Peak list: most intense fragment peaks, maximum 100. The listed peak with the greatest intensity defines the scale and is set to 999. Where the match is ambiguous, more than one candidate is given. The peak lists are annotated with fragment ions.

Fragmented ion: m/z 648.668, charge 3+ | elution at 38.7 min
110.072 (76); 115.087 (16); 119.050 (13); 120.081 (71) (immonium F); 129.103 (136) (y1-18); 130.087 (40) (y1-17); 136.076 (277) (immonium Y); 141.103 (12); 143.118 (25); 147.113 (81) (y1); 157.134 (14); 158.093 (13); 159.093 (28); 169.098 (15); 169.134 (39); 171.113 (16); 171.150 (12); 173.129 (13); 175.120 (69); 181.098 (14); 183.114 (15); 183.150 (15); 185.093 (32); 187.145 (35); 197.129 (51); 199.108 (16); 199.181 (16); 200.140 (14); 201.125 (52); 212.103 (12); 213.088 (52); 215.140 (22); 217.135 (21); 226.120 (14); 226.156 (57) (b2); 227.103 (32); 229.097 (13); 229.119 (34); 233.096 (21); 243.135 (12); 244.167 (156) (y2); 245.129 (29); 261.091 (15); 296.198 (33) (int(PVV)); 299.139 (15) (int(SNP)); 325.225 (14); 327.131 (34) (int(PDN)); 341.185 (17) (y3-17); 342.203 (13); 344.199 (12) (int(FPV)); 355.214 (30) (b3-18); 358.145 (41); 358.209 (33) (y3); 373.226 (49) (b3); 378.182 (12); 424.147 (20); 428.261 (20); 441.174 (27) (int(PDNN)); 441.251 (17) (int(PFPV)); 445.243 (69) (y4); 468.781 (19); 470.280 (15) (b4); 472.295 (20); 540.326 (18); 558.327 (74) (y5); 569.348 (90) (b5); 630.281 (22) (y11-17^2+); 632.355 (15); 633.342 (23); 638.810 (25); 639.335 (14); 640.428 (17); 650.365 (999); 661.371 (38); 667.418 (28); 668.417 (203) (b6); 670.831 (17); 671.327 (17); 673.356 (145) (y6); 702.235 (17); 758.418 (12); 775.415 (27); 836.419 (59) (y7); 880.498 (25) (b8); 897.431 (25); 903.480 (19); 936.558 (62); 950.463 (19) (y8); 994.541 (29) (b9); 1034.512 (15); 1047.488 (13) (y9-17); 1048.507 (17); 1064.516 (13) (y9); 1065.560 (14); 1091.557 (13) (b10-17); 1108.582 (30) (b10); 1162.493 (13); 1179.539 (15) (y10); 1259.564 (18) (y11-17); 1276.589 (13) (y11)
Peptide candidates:
  KPFPVVPDNNYDISNPK (high)
Modifications: none | Monoisotopic mass: 1942.9789 Da | Matched intensity: 44% | Backbone bonds with an ion: 15 of 16 | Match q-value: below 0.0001 | Residues whose order the peaks leave open: K1-P2

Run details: The digestion used trypsin. Fragmentation was done with HCD.